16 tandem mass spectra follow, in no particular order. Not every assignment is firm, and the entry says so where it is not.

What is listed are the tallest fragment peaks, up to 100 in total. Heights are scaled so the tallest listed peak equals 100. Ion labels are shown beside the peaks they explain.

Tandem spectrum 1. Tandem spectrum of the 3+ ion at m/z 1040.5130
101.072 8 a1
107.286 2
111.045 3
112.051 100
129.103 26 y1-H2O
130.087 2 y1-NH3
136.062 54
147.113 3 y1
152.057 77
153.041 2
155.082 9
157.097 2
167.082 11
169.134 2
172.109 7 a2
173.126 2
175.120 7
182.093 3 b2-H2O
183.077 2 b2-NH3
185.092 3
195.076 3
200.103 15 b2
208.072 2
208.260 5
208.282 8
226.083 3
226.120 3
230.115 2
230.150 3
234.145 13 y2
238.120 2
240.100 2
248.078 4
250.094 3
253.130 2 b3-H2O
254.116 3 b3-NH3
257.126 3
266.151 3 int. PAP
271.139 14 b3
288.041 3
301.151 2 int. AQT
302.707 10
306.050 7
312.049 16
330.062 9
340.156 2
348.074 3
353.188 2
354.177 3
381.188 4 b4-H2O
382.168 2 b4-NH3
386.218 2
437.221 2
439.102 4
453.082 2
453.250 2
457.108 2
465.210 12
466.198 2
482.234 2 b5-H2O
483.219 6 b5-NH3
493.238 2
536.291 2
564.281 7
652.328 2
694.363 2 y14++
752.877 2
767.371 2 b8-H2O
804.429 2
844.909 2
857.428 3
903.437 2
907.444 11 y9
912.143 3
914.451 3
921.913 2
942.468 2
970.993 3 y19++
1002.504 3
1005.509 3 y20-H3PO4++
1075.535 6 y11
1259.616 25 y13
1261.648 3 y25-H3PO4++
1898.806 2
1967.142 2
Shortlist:
1) QAAQTVADVKS(+79.97)PVQQTKPSPAPTSTTADSK: 85%
2) something unlisted: 15%

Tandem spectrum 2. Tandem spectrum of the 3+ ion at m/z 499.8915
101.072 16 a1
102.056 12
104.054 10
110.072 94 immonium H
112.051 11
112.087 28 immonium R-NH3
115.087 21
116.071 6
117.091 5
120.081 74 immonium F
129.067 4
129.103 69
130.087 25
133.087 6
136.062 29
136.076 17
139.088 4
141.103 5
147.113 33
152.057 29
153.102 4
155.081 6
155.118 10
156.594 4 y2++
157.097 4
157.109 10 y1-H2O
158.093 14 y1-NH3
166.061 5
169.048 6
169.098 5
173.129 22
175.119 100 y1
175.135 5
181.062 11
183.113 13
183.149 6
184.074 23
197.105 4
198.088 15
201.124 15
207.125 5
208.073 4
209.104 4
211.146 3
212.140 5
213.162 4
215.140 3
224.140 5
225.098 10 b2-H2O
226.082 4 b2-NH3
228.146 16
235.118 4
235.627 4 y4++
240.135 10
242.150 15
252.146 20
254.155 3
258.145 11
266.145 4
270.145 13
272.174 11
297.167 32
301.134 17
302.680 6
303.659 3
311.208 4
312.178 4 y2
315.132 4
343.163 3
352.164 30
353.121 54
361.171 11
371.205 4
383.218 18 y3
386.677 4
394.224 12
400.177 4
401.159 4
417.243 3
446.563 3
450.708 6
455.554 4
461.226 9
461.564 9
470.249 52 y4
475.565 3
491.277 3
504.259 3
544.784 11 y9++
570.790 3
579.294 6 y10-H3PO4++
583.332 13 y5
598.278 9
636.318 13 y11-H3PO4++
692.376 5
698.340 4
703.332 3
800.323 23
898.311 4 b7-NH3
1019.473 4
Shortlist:
1) QNS(+79.97)SRFDISAHR: 95%

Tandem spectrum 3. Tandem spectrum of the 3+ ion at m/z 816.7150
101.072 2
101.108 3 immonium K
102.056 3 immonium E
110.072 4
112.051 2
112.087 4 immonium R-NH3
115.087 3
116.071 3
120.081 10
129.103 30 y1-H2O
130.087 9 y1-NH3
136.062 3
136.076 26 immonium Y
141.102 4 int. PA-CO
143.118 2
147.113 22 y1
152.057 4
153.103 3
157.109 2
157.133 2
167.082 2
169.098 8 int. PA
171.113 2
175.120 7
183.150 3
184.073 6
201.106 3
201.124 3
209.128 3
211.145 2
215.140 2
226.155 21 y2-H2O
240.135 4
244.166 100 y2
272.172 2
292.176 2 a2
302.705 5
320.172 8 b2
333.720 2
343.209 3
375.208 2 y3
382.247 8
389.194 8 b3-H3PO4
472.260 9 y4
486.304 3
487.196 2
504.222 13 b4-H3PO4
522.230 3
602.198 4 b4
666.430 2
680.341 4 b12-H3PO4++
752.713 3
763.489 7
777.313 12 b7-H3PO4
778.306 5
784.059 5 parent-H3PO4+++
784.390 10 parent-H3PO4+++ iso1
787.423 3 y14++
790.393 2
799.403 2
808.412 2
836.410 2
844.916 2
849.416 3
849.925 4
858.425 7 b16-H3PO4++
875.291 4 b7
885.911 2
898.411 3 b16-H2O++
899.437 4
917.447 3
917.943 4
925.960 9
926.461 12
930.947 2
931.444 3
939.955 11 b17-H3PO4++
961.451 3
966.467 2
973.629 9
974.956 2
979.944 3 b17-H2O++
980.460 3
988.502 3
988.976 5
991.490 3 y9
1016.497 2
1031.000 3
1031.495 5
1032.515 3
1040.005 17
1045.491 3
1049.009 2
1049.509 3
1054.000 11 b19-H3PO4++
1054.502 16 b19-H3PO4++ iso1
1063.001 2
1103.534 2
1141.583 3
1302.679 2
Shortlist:
1) RYS(+79.97)DSADIAIERPASTYPMPK: 95%
2) RYSDS(+79.97)ADIAIERPASTYPMPK: 5%
These differ only in where the modification sits.

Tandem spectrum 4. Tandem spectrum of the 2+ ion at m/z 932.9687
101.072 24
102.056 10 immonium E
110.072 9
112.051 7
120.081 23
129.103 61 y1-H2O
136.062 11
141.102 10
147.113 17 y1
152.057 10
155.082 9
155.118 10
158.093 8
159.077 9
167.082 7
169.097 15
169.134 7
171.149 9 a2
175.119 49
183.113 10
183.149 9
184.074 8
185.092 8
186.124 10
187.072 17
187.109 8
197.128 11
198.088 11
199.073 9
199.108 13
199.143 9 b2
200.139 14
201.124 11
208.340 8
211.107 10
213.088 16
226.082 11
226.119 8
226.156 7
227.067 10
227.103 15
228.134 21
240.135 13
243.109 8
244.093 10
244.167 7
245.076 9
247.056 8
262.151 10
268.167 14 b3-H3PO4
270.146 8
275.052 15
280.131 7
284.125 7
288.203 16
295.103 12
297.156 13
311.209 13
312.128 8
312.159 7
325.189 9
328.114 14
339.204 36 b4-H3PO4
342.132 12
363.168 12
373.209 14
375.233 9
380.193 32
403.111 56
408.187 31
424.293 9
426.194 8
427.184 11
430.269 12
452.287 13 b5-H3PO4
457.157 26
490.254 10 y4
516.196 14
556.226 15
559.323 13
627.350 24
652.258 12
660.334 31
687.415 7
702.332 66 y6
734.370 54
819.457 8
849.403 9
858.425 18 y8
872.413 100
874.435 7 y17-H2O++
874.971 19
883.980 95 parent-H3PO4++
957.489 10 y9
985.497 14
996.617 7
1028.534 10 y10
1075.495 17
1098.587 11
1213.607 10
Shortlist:
1) VVS(+79.97)AISSIAVGVPDDEVK: 50%
2) VVSAIS(+79.97)SIAVGVPDDEVK: 25%
3) VVSAISS(+79.97)IAVGVPDDEVK: 25%
These differ only in where the modification sits.

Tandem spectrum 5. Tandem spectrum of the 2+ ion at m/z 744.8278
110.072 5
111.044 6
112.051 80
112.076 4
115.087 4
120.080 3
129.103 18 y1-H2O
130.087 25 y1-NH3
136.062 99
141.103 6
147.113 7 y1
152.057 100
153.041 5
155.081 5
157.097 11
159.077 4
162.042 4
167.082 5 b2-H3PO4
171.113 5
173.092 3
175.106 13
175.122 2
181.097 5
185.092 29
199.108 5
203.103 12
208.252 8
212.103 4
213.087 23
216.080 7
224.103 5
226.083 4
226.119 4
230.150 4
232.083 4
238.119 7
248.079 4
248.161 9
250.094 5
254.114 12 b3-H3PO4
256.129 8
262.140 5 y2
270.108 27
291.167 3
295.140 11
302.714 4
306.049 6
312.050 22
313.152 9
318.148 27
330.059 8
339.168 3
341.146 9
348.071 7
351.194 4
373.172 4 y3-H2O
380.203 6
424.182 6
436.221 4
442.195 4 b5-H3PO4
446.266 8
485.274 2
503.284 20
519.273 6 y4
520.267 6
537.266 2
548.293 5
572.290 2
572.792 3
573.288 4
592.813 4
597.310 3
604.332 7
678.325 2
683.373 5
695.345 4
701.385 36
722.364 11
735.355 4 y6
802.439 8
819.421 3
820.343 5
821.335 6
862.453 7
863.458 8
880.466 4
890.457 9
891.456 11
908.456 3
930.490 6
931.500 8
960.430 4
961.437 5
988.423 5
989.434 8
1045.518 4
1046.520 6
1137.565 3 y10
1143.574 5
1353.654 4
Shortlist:
1) S(+79.97)PSTSTITDKEDK: 75%
2) SPS(+79.97)TSTITDKEDK: 10%
3) something unlisted: 15%
These differ only in where the modification sits.

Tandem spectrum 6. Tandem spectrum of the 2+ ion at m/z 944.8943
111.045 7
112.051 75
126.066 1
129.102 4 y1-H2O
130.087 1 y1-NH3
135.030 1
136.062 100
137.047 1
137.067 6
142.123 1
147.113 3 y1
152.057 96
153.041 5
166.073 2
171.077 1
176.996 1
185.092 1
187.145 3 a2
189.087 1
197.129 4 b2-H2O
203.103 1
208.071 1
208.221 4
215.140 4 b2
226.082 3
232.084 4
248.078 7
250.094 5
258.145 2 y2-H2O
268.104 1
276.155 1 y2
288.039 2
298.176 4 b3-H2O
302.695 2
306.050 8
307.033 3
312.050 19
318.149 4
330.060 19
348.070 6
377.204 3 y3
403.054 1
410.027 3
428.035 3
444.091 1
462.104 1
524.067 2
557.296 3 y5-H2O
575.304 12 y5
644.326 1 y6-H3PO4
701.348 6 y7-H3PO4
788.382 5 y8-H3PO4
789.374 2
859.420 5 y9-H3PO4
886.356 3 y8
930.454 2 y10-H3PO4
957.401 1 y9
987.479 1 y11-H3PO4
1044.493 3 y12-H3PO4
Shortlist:
1) LTTSDDNGGAASGS(+79.97)PTTEK: 90%

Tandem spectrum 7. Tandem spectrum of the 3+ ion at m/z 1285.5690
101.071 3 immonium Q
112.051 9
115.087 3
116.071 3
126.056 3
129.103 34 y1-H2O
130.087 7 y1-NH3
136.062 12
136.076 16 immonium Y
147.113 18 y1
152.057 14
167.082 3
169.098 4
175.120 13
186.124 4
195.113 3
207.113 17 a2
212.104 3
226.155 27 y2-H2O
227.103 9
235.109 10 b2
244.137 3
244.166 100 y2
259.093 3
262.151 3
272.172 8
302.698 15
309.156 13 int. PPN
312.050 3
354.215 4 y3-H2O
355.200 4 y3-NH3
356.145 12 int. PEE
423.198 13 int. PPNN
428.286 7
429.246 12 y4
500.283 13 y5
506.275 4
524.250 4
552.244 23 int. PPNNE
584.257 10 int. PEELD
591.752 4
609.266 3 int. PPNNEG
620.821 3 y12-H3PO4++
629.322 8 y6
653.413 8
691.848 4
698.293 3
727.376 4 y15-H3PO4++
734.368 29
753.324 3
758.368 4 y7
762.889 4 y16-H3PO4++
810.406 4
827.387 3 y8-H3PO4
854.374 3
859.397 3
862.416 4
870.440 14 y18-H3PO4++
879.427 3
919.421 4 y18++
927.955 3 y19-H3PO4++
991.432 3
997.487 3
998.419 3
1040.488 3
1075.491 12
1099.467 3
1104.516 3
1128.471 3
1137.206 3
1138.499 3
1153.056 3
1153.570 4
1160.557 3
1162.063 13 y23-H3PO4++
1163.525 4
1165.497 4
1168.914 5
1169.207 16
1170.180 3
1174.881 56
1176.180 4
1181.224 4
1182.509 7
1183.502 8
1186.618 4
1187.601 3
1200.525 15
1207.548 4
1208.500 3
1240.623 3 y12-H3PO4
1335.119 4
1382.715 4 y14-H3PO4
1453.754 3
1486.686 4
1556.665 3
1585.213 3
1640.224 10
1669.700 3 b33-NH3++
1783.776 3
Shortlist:
1) YAPPNNEGGSTGSTTPEELDNTAAAASGRLS(+79.97)EEAGQPK: 60%
2) YAPPNNEGGSTGSTTPEELDNTAAAAS(+79.97)GRLSEEAGQPK: 30%
These differ only in where the modification sits.

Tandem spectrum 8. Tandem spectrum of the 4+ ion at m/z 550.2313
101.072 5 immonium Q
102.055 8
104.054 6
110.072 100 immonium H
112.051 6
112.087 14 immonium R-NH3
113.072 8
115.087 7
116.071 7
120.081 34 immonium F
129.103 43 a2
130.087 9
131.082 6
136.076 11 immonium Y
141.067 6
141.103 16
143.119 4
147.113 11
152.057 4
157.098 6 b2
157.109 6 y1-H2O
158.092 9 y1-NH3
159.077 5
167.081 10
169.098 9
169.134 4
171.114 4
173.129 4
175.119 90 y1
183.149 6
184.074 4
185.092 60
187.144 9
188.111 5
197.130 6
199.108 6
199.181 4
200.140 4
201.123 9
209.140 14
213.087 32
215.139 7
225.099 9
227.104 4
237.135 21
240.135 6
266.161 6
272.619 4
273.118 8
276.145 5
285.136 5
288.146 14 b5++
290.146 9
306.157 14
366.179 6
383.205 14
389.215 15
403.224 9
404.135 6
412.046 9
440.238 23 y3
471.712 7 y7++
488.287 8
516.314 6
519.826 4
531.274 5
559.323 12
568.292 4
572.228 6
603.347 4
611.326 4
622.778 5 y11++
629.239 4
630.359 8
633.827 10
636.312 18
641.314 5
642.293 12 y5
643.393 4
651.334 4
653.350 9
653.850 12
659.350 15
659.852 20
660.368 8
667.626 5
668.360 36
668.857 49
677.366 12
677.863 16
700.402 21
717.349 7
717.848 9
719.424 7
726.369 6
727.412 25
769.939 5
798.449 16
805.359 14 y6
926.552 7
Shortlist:
1) VGFRDDS(+79.97)PSGASHYSDHQR: 85%
2) something unlisted: 15%

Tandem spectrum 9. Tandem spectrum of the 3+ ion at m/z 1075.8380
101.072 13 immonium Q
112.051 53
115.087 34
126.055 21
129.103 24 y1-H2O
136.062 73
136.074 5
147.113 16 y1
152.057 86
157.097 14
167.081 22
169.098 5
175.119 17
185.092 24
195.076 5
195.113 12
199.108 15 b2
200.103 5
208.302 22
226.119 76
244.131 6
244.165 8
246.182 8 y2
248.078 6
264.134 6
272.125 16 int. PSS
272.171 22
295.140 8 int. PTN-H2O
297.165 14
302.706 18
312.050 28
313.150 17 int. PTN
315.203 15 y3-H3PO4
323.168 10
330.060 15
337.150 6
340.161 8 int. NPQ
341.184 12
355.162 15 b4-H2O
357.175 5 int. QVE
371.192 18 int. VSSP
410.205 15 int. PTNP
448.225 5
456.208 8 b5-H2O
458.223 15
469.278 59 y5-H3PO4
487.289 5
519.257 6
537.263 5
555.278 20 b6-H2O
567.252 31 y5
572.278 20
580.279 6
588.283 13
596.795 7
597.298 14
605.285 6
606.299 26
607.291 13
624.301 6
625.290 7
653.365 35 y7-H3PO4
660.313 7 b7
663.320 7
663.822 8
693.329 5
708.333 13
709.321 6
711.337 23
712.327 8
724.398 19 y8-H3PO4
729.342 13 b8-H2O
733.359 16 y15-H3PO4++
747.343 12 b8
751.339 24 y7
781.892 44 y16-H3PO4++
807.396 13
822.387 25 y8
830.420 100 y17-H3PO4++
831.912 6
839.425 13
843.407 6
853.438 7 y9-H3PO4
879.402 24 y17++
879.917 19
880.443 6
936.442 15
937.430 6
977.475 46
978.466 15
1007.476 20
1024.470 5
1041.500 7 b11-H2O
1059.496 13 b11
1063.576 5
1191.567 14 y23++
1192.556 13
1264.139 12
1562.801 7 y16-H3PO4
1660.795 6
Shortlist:
1) TPSSTVSSPTNPQPSPPPSSNQVEAPSPGS(+79.97)VK: 85%
2) something unlisted: 15%

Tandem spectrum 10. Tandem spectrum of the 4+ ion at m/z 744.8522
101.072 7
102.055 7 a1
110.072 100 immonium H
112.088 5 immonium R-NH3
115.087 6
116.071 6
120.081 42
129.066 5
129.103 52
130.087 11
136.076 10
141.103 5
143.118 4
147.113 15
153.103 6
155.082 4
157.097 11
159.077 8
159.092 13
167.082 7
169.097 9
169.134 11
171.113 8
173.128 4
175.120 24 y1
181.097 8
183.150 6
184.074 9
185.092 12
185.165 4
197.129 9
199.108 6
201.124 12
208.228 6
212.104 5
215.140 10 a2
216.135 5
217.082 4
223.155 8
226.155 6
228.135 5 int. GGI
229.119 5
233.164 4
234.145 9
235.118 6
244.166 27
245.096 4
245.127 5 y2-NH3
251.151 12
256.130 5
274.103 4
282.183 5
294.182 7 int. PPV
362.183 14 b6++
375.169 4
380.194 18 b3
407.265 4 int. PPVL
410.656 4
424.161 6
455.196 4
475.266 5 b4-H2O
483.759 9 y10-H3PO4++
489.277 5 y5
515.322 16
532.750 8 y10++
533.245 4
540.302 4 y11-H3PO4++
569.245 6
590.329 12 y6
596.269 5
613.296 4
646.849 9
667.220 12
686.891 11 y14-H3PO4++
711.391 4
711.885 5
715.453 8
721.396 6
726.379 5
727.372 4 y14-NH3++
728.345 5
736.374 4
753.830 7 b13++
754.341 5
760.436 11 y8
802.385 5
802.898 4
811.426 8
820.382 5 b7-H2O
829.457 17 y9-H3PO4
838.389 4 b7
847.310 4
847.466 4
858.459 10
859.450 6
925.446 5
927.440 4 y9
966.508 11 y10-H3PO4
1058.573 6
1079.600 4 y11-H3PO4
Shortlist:
1) ELHIETDHPM(+15.99)TDAPPVLHS(+79.97)GLTGGISR: 90%

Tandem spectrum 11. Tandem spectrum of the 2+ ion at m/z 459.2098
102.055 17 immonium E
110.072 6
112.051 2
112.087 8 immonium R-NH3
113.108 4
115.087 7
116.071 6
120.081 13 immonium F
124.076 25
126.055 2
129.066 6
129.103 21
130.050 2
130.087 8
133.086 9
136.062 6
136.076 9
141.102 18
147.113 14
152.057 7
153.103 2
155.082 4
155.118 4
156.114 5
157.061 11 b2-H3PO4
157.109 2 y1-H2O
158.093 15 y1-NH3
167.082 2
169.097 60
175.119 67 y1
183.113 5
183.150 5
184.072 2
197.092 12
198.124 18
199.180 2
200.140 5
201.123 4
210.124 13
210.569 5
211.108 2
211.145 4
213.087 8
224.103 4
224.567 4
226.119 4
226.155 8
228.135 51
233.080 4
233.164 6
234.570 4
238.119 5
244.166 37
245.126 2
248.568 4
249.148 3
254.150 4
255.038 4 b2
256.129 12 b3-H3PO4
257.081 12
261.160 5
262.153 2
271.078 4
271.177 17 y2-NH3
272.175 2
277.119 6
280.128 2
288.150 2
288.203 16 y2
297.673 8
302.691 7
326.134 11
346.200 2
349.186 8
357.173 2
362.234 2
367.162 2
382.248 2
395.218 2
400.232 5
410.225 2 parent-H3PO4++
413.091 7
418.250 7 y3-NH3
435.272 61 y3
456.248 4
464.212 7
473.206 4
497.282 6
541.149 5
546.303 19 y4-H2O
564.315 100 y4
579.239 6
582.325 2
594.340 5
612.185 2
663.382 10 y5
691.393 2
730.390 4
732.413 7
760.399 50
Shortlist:
1) SS(+79.97)VEFLR: 80%
2) S(+79.97)SVEFLR: 15%
These differ only in where the modification sits.

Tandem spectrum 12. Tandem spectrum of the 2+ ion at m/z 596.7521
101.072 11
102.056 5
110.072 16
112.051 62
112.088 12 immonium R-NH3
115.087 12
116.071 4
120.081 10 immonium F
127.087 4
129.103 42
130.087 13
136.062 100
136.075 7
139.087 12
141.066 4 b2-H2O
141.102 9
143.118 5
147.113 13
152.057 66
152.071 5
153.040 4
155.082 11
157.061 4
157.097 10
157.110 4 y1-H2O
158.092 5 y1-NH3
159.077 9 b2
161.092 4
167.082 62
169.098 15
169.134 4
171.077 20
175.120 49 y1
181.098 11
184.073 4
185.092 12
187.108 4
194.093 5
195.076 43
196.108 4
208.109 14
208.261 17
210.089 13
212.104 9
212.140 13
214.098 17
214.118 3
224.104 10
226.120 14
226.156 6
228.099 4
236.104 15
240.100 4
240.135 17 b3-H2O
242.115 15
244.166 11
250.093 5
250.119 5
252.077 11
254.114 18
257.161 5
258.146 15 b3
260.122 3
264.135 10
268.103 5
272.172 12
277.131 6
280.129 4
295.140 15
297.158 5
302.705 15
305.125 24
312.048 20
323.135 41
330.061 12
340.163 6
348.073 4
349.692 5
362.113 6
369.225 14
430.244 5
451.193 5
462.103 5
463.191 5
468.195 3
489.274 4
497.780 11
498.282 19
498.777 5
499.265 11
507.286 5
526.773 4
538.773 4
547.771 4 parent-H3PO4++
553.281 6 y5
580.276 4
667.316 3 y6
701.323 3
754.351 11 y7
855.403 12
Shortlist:
1) ASVT(+79.97)SNGSSFR: 70%
2) AS(+79.97)VTSNGSSFR: 15%
These differ only in where the modification sits.

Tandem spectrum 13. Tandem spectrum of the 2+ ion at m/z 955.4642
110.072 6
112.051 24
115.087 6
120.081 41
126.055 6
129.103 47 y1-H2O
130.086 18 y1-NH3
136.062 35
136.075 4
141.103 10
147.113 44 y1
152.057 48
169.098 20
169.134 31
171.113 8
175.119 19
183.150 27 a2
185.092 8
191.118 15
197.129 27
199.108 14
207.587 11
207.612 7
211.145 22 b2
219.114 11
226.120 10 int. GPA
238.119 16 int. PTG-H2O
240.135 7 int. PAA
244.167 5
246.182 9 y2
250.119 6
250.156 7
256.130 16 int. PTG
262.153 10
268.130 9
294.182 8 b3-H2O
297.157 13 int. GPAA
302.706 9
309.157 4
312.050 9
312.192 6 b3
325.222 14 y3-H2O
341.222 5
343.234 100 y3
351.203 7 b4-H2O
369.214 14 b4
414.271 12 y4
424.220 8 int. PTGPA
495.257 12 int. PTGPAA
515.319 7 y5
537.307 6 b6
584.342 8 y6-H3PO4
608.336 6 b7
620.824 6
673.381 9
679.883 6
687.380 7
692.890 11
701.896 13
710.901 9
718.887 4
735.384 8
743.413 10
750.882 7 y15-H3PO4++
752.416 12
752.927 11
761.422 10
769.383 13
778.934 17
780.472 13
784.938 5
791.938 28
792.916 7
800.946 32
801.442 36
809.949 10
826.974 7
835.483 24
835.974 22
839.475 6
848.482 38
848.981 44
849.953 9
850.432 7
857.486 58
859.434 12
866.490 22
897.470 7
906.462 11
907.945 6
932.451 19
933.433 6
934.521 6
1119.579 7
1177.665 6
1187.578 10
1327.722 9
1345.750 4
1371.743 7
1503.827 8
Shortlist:
1) IPTGPAAT(+79.97)SRPVS(+79.97)TAPVK: 45%
2) IPTGPAATS(+79.97)RPVS(+79.97)TAPVK: 45%
These differ only in where the modification sits.

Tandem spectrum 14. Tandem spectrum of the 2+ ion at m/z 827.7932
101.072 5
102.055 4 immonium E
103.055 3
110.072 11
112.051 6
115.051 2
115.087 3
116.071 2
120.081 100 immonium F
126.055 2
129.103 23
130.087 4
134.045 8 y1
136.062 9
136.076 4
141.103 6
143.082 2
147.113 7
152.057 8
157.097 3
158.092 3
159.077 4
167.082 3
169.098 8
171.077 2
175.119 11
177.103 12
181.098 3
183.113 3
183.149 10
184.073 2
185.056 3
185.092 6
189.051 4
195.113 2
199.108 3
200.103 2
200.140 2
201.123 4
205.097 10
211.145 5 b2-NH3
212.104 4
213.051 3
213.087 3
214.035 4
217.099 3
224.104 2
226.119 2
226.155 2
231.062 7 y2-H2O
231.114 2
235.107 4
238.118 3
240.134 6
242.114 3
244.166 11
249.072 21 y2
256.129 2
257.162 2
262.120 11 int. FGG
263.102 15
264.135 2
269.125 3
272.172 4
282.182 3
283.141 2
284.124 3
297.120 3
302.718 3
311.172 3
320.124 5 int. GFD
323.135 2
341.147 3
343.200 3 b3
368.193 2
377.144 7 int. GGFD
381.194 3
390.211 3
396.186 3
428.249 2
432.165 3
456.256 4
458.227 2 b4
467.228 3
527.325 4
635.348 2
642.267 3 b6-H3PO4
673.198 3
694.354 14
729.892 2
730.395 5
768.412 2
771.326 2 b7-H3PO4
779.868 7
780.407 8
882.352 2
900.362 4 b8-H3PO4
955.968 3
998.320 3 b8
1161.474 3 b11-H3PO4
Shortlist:
1) KVDDS(+79.97)DEEFGGFDD: 99%

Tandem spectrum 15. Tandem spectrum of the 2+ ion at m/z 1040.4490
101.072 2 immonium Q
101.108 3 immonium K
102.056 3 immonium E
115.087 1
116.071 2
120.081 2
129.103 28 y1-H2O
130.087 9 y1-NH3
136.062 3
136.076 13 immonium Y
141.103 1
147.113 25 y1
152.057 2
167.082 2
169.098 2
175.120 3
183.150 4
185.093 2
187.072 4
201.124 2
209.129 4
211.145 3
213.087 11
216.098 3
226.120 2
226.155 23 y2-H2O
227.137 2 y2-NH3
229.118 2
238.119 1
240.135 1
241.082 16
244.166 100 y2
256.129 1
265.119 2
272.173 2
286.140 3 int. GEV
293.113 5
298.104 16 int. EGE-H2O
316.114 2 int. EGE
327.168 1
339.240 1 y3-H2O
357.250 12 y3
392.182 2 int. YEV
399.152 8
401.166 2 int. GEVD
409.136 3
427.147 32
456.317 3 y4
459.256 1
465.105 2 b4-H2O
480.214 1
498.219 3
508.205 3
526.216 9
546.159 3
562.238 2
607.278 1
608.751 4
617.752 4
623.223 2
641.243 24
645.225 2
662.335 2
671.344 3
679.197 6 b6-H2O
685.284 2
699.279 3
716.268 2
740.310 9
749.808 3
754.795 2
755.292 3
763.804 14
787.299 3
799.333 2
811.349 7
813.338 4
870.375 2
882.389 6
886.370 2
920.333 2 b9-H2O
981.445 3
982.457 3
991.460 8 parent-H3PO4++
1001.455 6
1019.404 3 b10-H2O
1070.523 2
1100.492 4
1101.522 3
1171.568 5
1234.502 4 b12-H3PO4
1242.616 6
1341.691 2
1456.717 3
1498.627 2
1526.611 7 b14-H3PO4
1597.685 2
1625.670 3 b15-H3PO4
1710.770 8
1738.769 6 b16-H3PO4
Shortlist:
1) S(+79.97)EGEVDVAAVS(+79.97)QYEVLPK: 90%

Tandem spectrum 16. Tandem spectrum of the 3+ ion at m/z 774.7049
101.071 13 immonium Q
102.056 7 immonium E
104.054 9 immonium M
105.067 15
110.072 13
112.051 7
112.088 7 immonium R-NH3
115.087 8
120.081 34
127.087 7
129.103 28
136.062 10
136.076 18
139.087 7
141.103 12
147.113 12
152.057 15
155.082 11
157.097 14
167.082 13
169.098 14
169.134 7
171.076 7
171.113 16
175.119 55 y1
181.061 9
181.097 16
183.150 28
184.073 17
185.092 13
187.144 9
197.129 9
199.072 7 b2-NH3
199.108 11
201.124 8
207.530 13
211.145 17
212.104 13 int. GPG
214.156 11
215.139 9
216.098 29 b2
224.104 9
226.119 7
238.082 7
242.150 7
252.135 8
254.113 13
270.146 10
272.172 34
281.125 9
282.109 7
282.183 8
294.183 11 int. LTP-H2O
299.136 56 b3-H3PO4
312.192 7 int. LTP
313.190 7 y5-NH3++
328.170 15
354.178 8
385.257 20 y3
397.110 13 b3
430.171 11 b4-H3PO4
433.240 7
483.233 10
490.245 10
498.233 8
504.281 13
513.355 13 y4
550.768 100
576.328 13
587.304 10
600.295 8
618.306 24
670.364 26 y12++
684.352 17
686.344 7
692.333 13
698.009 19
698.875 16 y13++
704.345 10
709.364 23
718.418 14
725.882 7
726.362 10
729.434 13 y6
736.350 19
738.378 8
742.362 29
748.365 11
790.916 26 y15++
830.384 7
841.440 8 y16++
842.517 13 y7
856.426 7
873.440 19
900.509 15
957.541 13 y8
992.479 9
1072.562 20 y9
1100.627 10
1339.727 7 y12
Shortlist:
1) SQT(+79.97)MLTPSGPGLDDLSEKPLR: 90%
2) SQTMLT(+79.97)PSGPGLDDLSEKPLR: 5%
These differ only in where the modification sits.

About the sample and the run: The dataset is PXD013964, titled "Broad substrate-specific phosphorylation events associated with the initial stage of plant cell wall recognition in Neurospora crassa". This one is from Neurospora crassa. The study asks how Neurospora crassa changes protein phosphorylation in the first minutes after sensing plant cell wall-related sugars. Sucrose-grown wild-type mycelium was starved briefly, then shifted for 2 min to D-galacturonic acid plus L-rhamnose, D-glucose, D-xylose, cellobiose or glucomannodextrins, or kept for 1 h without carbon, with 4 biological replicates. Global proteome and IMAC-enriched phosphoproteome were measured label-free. Digest: trypsin. Analysis was carried out on Q Exactive.